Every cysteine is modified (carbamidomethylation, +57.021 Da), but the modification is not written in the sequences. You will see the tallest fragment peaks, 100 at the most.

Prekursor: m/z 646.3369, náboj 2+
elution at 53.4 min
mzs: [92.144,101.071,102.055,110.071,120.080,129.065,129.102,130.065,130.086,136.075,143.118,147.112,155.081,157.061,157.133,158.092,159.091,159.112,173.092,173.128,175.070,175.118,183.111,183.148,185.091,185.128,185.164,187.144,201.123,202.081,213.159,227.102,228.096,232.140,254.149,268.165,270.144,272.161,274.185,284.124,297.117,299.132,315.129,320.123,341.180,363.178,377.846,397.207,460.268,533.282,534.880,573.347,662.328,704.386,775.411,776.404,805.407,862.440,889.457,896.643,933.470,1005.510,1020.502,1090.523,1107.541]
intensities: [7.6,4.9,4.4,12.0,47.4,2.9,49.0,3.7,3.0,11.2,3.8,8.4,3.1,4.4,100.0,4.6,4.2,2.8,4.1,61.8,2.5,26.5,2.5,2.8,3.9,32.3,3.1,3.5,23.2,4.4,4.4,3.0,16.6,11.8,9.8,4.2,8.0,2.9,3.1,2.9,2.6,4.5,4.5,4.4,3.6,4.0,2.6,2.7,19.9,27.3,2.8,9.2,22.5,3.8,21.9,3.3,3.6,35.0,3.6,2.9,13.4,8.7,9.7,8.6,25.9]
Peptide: AISSASIEGLMGR (prob. 99%)
Elemental formula: C53H94N16O19S
Precursor mass error: -0.7 ppm
Cleavages seen: 10 of 12
Taxon: Homo sapiens
Order not shown by the fragments: A1-I2, G9-L10
Labelled peaks:
mz,ion
157.133,a2+
173.128,internal-IS-CO
862.440,y8+
185.128,b2+
533.282,y5+
175.118,y1+
1107.541,y11+
201.123,internal-IS
662.328,y6+
775.411,y7+
933.470,y9+
232.140,y2+
254.149,b3-H2O+
1020.502,y10+
1090.523,y11-NH3+
158.092,y1-NH3+
102.055,immonium E
157.061,internal-SS-H2O
363.178,y3+
341.180,b4-H2O+
272.161,b3+
183.111,internal-IS-H2O
175.070,internal-SS

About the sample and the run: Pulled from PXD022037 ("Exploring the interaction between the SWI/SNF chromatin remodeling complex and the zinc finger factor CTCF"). Species: Homo sapiens. Recorded for this sample: strain: WiT49; material: cell lysate immunoprecipitate; genotype: CTCF overexpression; treatment: anti-CTCF immunoprecipitation; lysate pretreatment: none. Proteins were proteolysed with trypsin. Measured on Q Exactive HF (HCD).